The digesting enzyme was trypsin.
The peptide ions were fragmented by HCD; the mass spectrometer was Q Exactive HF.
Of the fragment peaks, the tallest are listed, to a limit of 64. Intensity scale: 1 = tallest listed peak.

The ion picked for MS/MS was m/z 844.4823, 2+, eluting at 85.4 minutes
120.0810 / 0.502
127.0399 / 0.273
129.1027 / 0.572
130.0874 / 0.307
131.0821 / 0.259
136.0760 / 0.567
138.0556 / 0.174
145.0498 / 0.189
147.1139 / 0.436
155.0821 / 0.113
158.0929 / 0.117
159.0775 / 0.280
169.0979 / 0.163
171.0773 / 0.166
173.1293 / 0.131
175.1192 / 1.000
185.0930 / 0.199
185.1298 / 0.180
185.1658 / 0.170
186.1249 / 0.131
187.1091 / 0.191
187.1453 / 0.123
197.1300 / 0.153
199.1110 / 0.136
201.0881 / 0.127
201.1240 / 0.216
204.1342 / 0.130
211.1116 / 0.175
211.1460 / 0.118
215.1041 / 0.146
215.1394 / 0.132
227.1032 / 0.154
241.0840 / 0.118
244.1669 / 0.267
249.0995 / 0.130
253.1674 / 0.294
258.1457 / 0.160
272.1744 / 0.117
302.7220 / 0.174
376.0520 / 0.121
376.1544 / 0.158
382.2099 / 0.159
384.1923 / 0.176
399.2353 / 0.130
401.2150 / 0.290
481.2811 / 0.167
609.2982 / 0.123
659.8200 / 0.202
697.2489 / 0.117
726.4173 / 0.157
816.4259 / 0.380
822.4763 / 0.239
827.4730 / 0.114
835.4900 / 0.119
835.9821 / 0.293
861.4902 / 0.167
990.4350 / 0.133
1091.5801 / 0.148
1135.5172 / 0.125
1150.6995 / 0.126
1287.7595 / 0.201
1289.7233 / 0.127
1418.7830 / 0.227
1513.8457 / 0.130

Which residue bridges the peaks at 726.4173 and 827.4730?
With a residue mass of 101.0477, threonine (T) matches the gap of 101.0557.

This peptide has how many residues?
14 residues long.

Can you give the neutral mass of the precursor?
It comes to 1686.950 Da, via (m/z − 1.00728) × 2.

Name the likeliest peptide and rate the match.
LREVVETPLLHPER
Match probability: 0.99

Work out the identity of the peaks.
175.1192 y1; 401.2150 y3; 861.4902 y7; 1091.5801 y9; 1289.7233 y11; 1418.7830 y12; 399.2353 b3; 726.4173 b6; 827.4730 b7; 1150.6995 b10; 1287.7595 b11; 1513.8457 b13; 158.0929 y1-NH3; 384.1923 y3-NH3; 253.1674 b2-NH3; 382.2099 b3-NH3; 481.2811 b4-NH3

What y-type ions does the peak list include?
y1, y3, y7, y9, y11 and y12.

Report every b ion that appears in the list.
b3, b6, b7, b10, b11 and b13.

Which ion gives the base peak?
That peak, m/z 175.1192, is y1: the last residue (R), charge 1+.